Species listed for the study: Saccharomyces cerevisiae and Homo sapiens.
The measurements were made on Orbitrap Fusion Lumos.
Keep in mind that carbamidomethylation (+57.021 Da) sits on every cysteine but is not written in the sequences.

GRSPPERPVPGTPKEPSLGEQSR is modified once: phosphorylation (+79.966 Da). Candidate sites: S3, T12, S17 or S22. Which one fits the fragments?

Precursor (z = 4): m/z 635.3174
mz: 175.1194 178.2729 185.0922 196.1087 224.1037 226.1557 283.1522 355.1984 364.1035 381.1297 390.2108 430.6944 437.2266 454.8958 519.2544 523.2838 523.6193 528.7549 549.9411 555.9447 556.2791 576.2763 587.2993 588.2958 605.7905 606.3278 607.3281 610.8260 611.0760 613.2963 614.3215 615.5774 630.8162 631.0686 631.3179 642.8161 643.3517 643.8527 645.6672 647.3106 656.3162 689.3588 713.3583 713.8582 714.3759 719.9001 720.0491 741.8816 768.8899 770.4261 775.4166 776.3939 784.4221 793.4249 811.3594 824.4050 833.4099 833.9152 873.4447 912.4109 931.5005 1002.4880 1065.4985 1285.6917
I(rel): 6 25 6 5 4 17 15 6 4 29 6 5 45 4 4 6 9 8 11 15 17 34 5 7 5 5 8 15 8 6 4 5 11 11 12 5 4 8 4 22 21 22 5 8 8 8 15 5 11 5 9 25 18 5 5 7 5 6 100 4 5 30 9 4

S3 fits b3 at 381.1297, b9++ at 528.7549 and y20+++ at 720.0491; the alternative, T12, fails to. y8++ at 437.2266, y8 at 873.4447 and y9 at 1002.4880 can be explained by S3 but not by S17. Judged by y8++ at 437.2266, y5 at 576.2763 and y8 at 873.4447, the fit is to S3 and not to S22. Assigned site S3: GRS[Phospho]PPERPVPGTPKEPSLGEQSR.

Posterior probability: 99%
Explained peaks: 175.12 -> y1, 185.09 -> PS internal, 226.16 -> PK internal, 283.15 -> b3-H3PO4, 355.20 -> PKE internal, 364.10 -> b3-NH3, 381.13 -> b3, 390.21 -> y3, 430.69 -> b7++, 437.23 -> y8++, 519.25 -> y4, 528.75 -> b9++, 555.94 -> b15+++, 556.28 -> b15+++ isotope, 576.28 -> y5, 588.30 -> b16+++, 605.79 -> b11++, 607.33 -> b12-H3PO4++, 610.83 -> precursor-H3PO4++++, 611.08 -> precursor-H3PO4++++ isotope, 614.32 -> y11++, 630.82 -> precursor-H2O++++, 631.07 -> precursor-NH3++++, 631.32 -> precursor-NH3++++ isotope, 647.31 -> b12-H2O++, 656.32 -> b12++, 689.36 -> y6, 719.90 -> b14-H3PO4++, 720.05 -> y20+++, 741.88 -> y14++, 768.89 -> b14++, 776.39 -> y7, 784.42 -> b15-H3PO4++, 824.41 -> b15-H2O++, 833.41 -> b15++, 833.92 -> b15++ isotope, 873.44 -> y8, 1002.49 -> y9